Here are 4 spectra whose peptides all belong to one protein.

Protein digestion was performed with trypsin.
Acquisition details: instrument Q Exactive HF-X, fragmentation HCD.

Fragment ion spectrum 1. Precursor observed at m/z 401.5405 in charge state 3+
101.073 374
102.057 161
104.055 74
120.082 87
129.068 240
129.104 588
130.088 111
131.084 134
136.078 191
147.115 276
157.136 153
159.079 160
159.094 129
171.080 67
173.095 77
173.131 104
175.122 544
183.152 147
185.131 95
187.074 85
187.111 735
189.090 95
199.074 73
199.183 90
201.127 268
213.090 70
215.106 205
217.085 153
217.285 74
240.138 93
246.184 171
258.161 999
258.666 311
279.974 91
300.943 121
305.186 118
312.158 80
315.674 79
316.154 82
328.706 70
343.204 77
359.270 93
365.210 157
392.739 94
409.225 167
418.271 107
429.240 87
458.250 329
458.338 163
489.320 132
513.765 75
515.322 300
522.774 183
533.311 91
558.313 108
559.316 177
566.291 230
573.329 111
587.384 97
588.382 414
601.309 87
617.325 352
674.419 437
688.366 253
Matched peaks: 102.057 = immonium E; 131.084 = a2; 159.079 = b2; 159.094 = immonium W; 175.122 = y1; 258.161 = y4^2; 312.158 = int(VDP); 315.674 = y5^2; 365.210 = y6^2; 458.250 = y7^2; 513.765 = y8-18^2; 522.774 = y8^2; 566.291 = y9^2
Best hit: ASEWVDPSRR
Confidence in the match: 0.99

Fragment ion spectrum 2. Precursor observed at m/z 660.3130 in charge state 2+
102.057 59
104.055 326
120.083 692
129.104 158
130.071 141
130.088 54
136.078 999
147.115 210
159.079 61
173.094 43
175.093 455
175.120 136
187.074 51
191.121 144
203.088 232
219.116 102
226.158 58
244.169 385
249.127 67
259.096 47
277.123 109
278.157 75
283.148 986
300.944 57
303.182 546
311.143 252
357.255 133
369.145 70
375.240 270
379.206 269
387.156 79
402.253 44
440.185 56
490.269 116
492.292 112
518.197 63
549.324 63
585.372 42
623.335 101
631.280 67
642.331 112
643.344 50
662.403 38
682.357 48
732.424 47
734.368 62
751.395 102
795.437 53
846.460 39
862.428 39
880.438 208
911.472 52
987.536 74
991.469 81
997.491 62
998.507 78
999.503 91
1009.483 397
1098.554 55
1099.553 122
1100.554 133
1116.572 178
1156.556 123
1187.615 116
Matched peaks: 102.057 = immonium E; 104.055 = immonium M; 120.083 = immonium F; 129.104 = y1-18; 130.088 = y1-17; 136.078 = immonium Y; 147.115 = y1; 249.127 = int(FE-28); 259.096 = int(EE); 277.123 = int(FE); 278.157 = y2; 283.148 = a2; 311.143 = b2; 369.145 = int(EEQ-18); 379.206 = y3; 387.156 = int(EEQ); 440.185 = b3; 492.292 = y4; 518.197 = int(EEQM); 623.335 = y5; 734.368 = y6-17; 751.395 = y6; 862.428 = y7-18; 880.438 = y7; 991.469 = y8-18; 1009.483 = y8; 1156.556 = y9
Best hit: YFEEQMITMK
Confidence in the match: 0.99

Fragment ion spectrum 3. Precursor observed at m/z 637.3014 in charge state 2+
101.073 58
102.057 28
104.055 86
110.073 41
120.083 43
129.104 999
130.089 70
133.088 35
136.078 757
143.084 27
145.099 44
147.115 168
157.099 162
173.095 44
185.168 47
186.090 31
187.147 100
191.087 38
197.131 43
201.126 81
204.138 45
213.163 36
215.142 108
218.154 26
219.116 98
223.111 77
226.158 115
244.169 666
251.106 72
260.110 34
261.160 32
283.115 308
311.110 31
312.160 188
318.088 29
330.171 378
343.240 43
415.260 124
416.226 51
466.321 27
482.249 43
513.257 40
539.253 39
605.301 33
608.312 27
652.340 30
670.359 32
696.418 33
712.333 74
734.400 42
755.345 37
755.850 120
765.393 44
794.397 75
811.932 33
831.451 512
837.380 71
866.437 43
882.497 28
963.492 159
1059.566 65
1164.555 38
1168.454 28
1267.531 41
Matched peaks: 104.055 = immonium M; 129.104 = y1-18; 130.089 = y1-17; 136.078 = immonium Y; 147.115 = y1; 283.115 = a2; 311.110 = b2; 312.160 = int(PDV); 482.249 = y8^2; 539.253 = y4; 605.301 = precursor-64^2; 652.340 = y5; 866.437 = y7; 963.492 = y8
Best hit: M(ox)YPDVLNYDK
Confidence in the match: 0.98
Likely co-fragmented peptide: ITDIPMANVATK/2 at m/z 637.36, with 215.142 = b2; 330.171 = b3; 734.400 = y7; 831.451 = y8; 1059.566 = y10

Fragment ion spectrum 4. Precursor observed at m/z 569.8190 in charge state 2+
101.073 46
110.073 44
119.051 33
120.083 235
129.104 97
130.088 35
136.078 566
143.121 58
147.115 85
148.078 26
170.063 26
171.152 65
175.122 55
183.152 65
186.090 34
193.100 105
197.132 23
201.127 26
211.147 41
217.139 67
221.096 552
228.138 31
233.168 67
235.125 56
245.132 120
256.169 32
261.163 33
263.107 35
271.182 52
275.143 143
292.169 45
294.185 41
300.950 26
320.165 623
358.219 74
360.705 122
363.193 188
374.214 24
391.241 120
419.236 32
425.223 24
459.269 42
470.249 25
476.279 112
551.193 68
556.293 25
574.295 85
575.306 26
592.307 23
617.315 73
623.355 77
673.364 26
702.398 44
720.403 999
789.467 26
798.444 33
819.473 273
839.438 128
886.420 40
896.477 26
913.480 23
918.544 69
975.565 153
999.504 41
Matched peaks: 120.083 = immonium F; 129.104 = y1-18; 130.088 = y1-17; 136.078 = immonium Y; 147.115 = y1; 193.100 = a2; 197.132 = int(VP); 217.139 = int(PF-28); 221.096 = b2; 233.168 = int(FI-28); 245.132 = int(PF); 256.169 = int(GVV); 261.163 = int(FI); 292.169 = a3; 320.165 = b3; 358.219 = int(PFI); 360.705 = y6^2; 363.193 = y3; 391.241 = a4; 419.236 = b4; 459.269 = int(PFIT); 476.279 = y4; 574.295 = int(PFITD); 623.355 = y5; 702.398 = y6-18; 720.403 = y6; 819.473 = y7; 918.544 = y8; 975.565 = y9
Best hit: YGVVPFITDK
Confidence in the match: 0.99

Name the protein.
Anaerobic ribonucleoside-triphosphate reductase (nrdD, A0A291BWD3, Brochothrix thermosphacta).

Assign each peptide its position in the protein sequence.
ASEWVDPSRR (158-167), MYPDVLNYDK (273-282), YFEEQMITMK (342-351), YGVVPFITDK (472-481).

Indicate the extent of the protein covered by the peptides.
They cover 6% of the protein, 40 of its 623 residues.